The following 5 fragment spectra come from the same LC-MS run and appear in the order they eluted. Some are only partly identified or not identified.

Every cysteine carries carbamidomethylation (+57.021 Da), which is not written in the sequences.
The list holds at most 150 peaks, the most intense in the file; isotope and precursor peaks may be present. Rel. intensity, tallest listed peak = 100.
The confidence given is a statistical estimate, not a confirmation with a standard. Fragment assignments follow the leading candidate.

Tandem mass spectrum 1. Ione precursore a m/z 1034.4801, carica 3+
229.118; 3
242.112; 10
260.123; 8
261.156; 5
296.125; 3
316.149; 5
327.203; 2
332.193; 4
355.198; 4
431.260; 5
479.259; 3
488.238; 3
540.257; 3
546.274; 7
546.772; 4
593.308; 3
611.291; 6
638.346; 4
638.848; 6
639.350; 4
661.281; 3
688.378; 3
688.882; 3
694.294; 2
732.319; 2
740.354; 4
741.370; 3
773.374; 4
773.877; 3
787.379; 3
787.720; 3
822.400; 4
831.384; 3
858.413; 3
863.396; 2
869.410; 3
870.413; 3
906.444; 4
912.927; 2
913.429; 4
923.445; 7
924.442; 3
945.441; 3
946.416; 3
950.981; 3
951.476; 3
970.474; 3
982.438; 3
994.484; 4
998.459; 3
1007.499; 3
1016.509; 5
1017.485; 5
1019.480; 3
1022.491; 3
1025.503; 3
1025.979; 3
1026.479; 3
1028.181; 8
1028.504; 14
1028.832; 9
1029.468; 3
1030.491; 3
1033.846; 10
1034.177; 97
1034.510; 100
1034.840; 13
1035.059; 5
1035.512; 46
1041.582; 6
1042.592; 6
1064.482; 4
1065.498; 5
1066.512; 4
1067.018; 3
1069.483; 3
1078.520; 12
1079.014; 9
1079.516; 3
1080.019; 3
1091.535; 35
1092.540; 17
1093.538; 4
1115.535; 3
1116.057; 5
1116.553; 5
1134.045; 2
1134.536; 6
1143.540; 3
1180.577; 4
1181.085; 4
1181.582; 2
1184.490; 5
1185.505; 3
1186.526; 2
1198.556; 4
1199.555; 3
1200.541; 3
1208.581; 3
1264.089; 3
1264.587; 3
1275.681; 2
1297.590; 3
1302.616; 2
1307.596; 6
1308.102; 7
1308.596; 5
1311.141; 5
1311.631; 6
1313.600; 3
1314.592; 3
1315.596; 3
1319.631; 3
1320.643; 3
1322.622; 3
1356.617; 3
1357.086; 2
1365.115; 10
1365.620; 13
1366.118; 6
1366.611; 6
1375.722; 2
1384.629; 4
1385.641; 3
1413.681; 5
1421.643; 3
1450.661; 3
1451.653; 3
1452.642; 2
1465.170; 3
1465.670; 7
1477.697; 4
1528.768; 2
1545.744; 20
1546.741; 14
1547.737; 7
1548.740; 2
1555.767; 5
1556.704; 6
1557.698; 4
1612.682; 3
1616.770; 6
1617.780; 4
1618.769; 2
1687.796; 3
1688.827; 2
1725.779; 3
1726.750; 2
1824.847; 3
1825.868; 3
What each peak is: 261.156 = y2+ | 431.260 = y4+ | 822.400 = y7+ | 923.445 = y8+ | 994.484 = y9+ | 1091.535 = y10+ | 546.274 = y10++ | 1319.631 = y12+ | 1545.744 = y14+ | 773.374 = y14++ | 1616.770 = y15+ | 1687.796 = y16+ | 1824.847 = y17+ | 912.927 = y17++ | 1078.520 = y20++ | 1264.089 = y23++ | 1307.596 = y24++ | 1365.115 = y25++ | 1421.643 = y26++ | 1465.170 = y27++ | 260.123 = b3+ | 488.238 = b5+ | 946.416 = b9+ | 1556.704 = b15+ | 1302.616 = y12-NH3+ | 1134.045 = y21-H2O++ | 1134.536 = y21-NH3++ | 1198.556 = y22-NH3++ | 1356.617 = y25-NH3++ | 242.112 = b3-H2O+ | 355.198 = b4-H2O+ | 229.118 = internal-ID | 316.149 = internal-SID | 540.257 = internal-PYAHA | 611.291 = internal-PYAHAA | 661.281 = internal-PATFED | 546.772 = y10++ iso1 | 773.877 = y14++ iso1 | 913.429 = y17++ iso1 | 924.442 = y8+ iso1 | 1079.014 = y20++ iso1 | 1079.516 = y20++ iso2 | 1080.019 = y20++ iso3 | 1092.540 = y10+ iso1 | 1093.538 = y10+ iso2 | 1264.587 = y23++ iso1 | 1308.102 = y24++ iso1 | 1308.596 = y24++ iso2 | 1320.643 = y12+ iso1 | 1365.620 = y25++ iso1 | 1366.118 = y25++ iso2 | 1366.611 = y25++ iso3 | 1465.670 = y27++ iso1 | 1546.741 = y14+ iso1 | 1547.737 = y14+ iso2 | 1548.740 = y14+ iso3 | 1557.698 = b15+ iso1 | 1617.780 = y15+ iso1
Top hit: TASIDSNQEPYAHAAPES[Formyl]IPATFEDAVNK
Confidence: 0.85
Modifications: formylation on S18
Molecular formula: C134H201N35O50
Theoretical neutral mass: 3100.4262 Da
Protein match: NAD-dependent malic enzyme, mitochondrial (Me2, Q99KE1)
Taxon: Mus musculus

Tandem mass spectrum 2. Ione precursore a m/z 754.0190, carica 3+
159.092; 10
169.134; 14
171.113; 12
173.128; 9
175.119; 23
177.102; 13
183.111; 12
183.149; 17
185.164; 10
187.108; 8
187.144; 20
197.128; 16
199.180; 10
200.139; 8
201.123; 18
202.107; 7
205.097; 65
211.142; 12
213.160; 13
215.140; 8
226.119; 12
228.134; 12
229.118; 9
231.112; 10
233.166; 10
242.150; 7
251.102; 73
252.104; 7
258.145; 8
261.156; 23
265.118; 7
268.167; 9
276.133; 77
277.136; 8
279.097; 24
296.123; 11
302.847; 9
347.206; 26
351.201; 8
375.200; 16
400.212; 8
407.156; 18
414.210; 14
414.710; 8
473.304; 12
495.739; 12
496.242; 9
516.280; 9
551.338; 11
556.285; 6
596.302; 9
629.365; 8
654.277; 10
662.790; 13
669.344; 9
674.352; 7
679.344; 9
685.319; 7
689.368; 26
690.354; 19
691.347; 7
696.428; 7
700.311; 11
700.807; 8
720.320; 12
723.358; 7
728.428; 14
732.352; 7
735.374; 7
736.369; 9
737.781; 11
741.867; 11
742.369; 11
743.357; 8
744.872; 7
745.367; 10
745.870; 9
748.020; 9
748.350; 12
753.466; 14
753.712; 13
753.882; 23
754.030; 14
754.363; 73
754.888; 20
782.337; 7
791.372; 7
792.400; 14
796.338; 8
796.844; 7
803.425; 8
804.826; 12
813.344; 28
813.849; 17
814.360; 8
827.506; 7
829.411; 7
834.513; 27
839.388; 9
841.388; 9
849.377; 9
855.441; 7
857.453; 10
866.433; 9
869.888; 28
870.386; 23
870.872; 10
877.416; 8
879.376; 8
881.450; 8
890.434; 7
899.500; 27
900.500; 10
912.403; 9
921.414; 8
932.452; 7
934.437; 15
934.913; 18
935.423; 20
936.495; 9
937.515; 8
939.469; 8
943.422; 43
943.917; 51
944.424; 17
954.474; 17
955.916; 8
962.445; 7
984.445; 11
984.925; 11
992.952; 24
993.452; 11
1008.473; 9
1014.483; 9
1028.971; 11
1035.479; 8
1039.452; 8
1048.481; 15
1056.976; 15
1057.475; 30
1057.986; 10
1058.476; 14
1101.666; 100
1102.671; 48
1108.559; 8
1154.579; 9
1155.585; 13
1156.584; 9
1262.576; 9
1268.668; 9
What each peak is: 261.156 = y2+ | 556.285 = y5+ | 662.790 = y13++ | 720.320 = y14++ | 813.344 = y15++ | 869.888 = y16++ | 943.422 = y17++ | 992.952 = y18++ | 1056.976 = y20++ | 205.097 = b2+ | 276.133 = b3+ | 375.200 = b4+ | 1057.475 = b20++ | 654.277 = y13-NH3++ | 804.826 = y15-NH3++ | 934.437 = y17-H2O++ | 934.913 = y17-NH3++ | 984.445 = y18-NH3++ | 803.425 = b7-H2O+ | 1048.481 = b20-H2O++ | 177.102 = a2+ | 347.206 = a4+ | 748.020 = prec-H2O+++ | 228.134 = internal-GAV | 159.092 = imm. W | 277.136 = b3+ iso1 | 748.350 = prec-H2O+++ iso1 | 813.849 = y15++ iso1 | 870.386 = y16++ iso1 | 935.423 = y17-NH3++ iso1 | 943.917 = y17++ iso1 | 944.424 = y17++ iso2 | 993.452 = y18++ iso1
Top hit: FGAVFLWDTGSSVGEITGHNK with a potassium ion in place of a proton (+37.956 Da); the site is not settled
Confidence: 0.90
Protein match: WD repeat-containing protein 1 (Wdr1, O88342)
Taxon: Mus musculus

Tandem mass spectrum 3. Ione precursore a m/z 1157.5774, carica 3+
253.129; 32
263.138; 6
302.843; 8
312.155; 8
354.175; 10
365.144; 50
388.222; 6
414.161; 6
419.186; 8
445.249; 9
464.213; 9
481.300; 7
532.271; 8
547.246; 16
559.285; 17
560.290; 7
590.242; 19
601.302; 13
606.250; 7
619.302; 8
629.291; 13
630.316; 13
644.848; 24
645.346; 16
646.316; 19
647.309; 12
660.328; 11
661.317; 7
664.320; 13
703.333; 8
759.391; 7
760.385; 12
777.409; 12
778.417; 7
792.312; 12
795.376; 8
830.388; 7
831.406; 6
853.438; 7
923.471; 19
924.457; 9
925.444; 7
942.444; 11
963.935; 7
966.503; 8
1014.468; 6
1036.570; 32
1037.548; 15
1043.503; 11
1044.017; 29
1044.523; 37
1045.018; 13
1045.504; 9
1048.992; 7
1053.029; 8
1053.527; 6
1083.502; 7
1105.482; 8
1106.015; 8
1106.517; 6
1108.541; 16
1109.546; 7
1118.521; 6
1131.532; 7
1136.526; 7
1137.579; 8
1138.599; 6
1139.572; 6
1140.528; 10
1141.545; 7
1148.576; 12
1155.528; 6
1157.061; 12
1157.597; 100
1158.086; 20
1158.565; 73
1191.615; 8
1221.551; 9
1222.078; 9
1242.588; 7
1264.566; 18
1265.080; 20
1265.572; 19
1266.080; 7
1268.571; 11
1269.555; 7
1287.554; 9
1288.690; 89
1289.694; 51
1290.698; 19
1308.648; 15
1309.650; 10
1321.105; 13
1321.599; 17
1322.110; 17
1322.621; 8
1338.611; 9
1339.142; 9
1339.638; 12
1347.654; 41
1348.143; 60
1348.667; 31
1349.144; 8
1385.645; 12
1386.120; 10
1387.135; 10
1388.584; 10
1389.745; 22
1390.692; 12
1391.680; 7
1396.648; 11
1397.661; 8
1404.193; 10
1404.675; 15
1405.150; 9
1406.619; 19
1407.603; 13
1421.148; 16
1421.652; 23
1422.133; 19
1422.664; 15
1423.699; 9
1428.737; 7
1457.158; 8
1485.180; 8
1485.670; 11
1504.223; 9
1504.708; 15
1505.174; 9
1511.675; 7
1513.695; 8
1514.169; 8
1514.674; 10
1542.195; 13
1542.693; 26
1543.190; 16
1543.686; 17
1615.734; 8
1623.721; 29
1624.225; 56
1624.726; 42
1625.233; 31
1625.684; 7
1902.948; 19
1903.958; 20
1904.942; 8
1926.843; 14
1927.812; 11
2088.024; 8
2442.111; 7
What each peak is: 253.129 = y2+ | 853.438 = y7+ | 1191.615 = y10+ | 1288.690 = y11+ | 644.848 = y11++ | 1389.745 = y12+ | 1902.948 = y17+ | 1053.029 = y18++ | 1347.654 = y23++ | 1404.193 = y24++ | 1504.223 = y26++ | 365.144 = b3+ | 464.213 = b4+ | 664.320 = b6+ | 777.409 = b7+ | 2088.024 = y18-NH3+ | 1044.017 = y18-H2O++ | 1339.142 = y23-NH3++ | 646.316 = b6-H2O+ | 647.309 = b6-NH3+ | 759.391 = b7-H2O+ | 760.385 = b7-NH3+ | 312.155 = internal-PDV | 590.242 = internal-PDVYD | 792.312 = internal-PDVYDW[Oxidation] | 645.346 = y11++ iso1 | 778.417 = b7+ iso1 | 1044.523 = y18-H2O++ iso1 | 1045.018 = y18-H2O++ iso2 | 1053.527 = y18++ iso1 | 1289.694 = y11+ iso1 | 1290.698 = y11+ iso2 | 1339.638 = y23-NH3++ iso1 | 1903.958 = y17+ iso1
Top hit: SNYVSLLPDVYDW[Oxidation]PESSLTPPQITEEKLPH
Confidence: 0.35

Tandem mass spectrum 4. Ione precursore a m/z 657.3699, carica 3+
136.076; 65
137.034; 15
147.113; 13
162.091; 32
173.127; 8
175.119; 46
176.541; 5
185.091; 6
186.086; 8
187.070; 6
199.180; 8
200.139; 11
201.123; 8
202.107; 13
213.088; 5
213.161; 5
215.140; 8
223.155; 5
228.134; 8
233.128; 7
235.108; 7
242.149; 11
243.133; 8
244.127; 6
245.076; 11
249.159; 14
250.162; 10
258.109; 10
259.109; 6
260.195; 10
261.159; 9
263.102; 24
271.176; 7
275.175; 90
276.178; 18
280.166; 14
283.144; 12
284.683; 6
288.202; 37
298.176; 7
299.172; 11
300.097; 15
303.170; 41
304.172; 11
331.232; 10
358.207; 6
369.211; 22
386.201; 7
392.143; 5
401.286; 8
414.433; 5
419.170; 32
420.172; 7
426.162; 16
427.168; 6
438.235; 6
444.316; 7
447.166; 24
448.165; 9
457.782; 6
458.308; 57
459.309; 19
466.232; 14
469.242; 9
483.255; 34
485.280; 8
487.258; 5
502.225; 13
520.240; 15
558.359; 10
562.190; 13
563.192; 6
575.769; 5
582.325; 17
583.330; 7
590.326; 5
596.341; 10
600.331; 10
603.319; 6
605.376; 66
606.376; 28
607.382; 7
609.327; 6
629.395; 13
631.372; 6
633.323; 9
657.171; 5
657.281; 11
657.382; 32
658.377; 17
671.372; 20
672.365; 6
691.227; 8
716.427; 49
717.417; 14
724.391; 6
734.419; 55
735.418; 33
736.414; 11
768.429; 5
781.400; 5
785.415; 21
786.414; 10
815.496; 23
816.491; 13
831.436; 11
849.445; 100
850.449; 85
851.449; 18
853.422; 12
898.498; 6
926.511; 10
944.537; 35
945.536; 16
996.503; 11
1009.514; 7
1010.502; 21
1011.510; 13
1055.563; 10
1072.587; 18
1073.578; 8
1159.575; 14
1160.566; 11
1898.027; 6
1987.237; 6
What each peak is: 147.113 = y1+ | 260.195 = y2+ | 331.232 = y3+ | 444.316 = y4+ | 558.359 = y5+ | 629.395 = y6+ | 716.427 = y7+ | 815.496 = y8+ | 944.537 = y9+ | 1072.587 = y10+ | 303.170 = b2+ | 487.258 = b4+ | 600.331 = b5+ | 671.372 = b6+ | 785.415 = b7+ | 898.498 = b8+ | 1055.563 = y10-NH3+ | 469.242 = b4-H2O+ | 582.325 = b5-H2O+ | 275.175 = a2+ | 280.166 = internal-PSL-H2O | 298.176 = internal-PSL | 299.172 = internal-LAN | 369.211 = internal-PSLA | 386.201 = internal-SLAN | 483.255 = internal-PSLAN | 596.341 = internal-PSLANI | 136.076 = imm. Y | 276.178 = a2+ iso1 | 304.172 = b2+ iso1 | 583.330 = b5-H2O+ iso1 | 786.414 = b7+ iso1 | 945.536 = y9+ iso1
Top hit: [Delta:H(2)C(2)]-LYPSLANIQEVSANIAIK
Confidence: 0.85
Modifications: an acetaldehyde adduct on the N-terminus
Theoretical neutral mass: 1969.0884 Da
Protein match: NAD-dependent malic enzyme, mitochondrial (Me2, Q99KE1)
Taxon: Mus musculus

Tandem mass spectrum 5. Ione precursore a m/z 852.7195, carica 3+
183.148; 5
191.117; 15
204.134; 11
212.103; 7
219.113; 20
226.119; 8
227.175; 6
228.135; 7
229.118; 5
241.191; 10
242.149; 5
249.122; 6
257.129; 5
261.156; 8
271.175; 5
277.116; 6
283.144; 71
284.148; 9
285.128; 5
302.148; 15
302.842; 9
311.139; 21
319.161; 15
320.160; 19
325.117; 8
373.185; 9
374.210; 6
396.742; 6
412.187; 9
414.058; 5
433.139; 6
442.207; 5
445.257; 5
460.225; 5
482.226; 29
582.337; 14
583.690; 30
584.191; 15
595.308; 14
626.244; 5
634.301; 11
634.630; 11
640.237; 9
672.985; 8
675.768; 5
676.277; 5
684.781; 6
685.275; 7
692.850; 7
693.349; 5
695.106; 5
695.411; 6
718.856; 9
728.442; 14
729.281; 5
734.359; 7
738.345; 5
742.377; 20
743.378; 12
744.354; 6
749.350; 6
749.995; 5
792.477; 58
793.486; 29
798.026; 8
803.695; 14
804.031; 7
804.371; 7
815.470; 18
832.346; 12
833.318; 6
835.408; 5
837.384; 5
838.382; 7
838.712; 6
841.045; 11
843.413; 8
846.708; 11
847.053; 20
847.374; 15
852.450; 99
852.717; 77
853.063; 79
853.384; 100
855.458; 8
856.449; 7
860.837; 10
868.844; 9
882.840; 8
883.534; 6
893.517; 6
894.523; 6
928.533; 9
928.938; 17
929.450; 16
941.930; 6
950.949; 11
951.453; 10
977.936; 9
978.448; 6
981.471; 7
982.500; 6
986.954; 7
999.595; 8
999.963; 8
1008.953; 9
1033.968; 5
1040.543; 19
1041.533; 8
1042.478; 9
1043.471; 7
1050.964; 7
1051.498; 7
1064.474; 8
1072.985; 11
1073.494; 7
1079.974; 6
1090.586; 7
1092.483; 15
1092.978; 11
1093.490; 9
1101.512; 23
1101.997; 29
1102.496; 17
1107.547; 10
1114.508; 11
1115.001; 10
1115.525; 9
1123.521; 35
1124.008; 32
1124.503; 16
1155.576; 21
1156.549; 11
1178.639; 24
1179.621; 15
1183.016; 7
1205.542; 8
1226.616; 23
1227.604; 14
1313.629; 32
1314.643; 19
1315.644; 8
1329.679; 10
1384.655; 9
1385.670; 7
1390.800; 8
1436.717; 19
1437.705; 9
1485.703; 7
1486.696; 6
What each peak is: 582.337 = y4+ | 695.411 = y5+ | 792.477 = y6+ | 396.742 = y6++ | 893.517 = y7+ | 1178.639 = y10+ | 1390.800 = y12+ | 950.949 = y16++ | 1072.985 = y18++ | 1123.521 = y19++ | 803.695 = y20+++ | 311.139 = b2+ | 412.187 = b3+ | 271.175 = y2-NH3+ | 941.930 = y16-H2O++ | 999.963 = y17-NH3++ | 1064.474 = y18-NH3++ | 1114.508 = y19-H2O++ | 283.144 = a2+ | 846.708 = prec-H2O+++ | 847.053 = prec-NH3+++ | 852.717 = prec+++ | 284.148 = a2+ iso1 | 793.486 = y6+ iso1 | 804.031 = y20+++ iso1 | 804.371 = y20+++ iso2 | 894.523 = y7+ iso1 | 951.453 = y16++ iso1 | 1073.494 = y18++ iso1 | 1115.001 = y19-H2O++ iso1
Top hit: FYTEDGNWDLVGNNTPIFFIR and a calcium ion in place of two protons (+37.947 Da), position not fixed by the fragments
Confidence: 0.40

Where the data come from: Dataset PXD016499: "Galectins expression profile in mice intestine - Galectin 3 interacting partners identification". The sample comes from Mus musculus. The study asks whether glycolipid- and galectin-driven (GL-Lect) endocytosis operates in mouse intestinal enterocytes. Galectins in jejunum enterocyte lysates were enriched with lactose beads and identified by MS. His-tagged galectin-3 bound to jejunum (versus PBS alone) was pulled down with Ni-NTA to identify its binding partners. Conditions of this sample: strain: C57BL/6; material: jejunum enterocytes. Protease: trypsin. Dissociation method: HCD.